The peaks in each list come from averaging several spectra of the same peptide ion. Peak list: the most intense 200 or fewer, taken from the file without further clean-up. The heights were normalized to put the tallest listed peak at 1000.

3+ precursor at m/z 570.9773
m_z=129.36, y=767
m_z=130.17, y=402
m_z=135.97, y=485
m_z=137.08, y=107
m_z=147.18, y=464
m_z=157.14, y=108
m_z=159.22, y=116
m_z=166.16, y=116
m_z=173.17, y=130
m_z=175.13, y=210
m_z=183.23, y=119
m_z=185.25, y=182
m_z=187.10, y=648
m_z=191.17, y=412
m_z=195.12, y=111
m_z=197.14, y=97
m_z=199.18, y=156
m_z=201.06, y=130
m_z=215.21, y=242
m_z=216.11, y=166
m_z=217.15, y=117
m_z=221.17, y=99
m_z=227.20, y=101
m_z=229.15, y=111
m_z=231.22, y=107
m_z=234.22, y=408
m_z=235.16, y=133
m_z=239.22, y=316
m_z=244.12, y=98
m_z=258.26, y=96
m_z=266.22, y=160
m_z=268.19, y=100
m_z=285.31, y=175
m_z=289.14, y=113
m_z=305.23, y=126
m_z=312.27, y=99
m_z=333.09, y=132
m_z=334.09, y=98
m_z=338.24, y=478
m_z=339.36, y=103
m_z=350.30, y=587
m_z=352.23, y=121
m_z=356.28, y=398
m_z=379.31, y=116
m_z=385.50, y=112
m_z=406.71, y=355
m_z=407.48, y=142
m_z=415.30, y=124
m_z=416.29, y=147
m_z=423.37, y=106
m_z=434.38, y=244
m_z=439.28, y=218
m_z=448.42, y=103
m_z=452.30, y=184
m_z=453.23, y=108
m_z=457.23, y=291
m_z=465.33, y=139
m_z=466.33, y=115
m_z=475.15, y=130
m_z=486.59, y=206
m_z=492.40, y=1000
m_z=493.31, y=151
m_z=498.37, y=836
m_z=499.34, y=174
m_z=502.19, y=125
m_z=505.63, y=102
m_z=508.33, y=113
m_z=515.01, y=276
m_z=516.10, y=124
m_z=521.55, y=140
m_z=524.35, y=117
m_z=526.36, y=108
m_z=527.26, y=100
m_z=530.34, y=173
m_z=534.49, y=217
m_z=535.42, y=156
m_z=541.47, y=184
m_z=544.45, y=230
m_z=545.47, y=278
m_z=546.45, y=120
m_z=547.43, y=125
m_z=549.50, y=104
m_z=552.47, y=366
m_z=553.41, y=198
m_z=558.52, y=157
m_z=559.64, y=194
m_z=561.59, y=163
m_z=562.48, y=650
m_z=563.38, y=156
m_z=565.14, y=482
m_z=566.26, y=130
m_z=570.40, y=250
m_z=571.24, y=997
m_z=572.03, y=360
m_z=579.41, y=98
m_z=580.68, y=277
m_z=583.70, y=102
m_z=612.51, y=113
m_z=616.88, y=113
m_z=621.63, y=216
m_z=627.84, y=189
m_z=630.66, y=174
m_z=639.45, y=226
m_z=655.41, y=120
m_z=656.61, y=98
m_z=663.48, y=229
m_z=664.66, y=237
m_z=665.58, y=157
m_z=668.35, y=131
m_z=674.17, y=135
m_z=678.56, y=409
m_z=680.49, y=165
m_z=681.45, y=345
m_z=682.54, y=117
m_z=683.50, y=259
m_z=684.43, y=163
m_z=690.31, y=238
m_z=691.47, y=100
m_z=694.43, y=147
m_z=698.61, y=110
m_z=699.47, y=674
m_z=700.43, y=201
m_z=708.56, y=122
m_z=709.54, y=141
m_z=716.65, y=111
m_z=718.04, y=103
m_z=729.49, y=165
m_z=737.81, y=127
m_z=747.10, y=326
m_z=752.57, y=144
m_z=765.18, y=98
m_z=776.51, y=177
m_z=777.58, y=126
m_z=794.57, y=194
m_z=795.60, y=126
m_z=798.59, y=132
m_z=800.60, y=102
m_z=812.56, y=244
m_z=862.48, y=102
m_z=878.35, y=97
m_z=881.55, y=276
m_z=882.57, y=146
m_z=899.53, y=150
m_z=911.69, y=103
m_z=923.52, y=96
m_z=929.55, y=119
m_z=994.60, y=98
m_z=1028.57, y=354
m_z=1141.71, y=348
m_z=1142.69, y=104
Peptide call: AFHTILSEIHQTVSK
Confidence in the match: 99%
Formula: C77H123N21O23
Theoretical neutral mass: 1709.9101 Da
Bonds covered: 11 of 14
Order not fixed by the main ion series: A1-F2, S7-E8, T12-V13
Peak annotations: 147.18 y(1); 234.22 y(2); 434.38 y(4); 562.48 y(5); 699.47 y(6); 350.30 y(6)++; 812.56 y(7); 406.71 y(7)++; 1028.57 y(9); 515.01 y(9)++; 1141.71 y(10); 678.56 y(12)++; 747.10 y(13)++; 356.28 b(3); 457.23 b(4); 683.50 b(6); 899.53 b(8); 639.45 b(11)++; 416.29 y(4)-H2O; 338.24 b(3)-H2O; 439.28 b(4)-H2O; 191.17 a(2); 565.14 prec-H2O+++; 563.38 y(5) isotope; 700.43 y(6) isotope; 1142.69 y(10) isotope

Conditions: The origin of the sample is Zea mays. The method of fragmentation was HCD. MS2 resolution: low (0.5 m/z tolerance).